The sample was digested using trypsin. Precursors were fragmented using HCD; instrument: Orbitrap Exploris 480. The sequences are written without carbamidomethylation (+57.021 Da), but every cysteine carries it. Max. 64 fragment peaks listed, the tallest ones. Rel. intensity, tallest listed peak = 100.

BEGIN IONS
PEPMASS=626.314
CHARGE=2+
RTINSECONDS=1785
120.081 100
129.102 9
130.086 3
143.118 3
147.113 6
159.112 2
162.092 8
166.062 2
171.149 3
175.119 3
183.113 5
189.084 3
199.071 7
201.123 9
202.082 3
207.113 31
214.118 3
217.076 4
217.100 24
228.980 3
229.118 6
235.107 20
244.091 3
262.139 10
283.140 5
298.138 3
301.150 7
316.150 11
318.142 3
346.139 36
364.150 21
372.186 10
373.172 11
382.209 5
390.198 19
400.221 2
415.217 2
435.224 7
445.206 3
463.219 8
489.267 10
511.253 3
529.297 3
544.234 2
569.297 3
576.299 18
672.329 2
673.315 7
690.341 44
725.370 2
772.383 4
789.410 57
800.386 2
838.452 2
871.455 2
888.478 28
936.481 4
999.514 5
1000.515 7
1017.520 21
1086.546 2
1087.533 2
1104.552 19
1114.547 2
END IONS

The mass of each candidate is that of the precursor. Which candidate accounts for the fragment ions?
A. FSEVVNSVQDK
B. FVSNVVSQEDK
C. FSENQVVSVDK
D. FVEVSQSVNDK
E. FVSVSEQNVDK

A
b and y ions matched to peaks: 13 for A, 3 for B, 7 for C, 4 for D and 3 for E.

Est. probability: 99%
Matched peaks:
* 120.081 = Imm-F
* 129.102 = y1-H2O
* 130.086 = y1-NH3
* 147.113 = y1
* 201.123 = int. EV-CO
* 202.082 = int. NS
* 207.113 = a2
* 214.118 = int. VN
* 229.118 = int. EV
* 235.107 = b2
* 244.091 = int. QD
* 262.139 = y2
* 283.140 = int. VNS-H2O
* 298.138 = int. SEV-H2O
* 301.150 = int. VNS
* 316.150 = int. SEV
* 346.139 = b3-H2O
* 364.150 = b3
* 372.186 = y3-H2O
* 373.172 = y3-NH3
* 390.198 = y3
* 400.221 = int. VVNS
* 415.217 = int. SEVV
* 435.224 = a4
* 445.206 = b4-H2O
* 463.219 = b4
* 489.267 = y4
* 576.299 = y5
* 672.329 = y6-H2O
* 673.315 = y6-NH3
* 690.341 = y6
* 772.383 = y7-NH3
* 789.410 = y7
* 871.455 = y8-NH3
* 888.478 = y8
* 999.514 = y9-H2O
* 1017.520 = y9
* 1086.546 = y10-H2O
* 1087.533 = y10-NH3
* 1104.552 = y10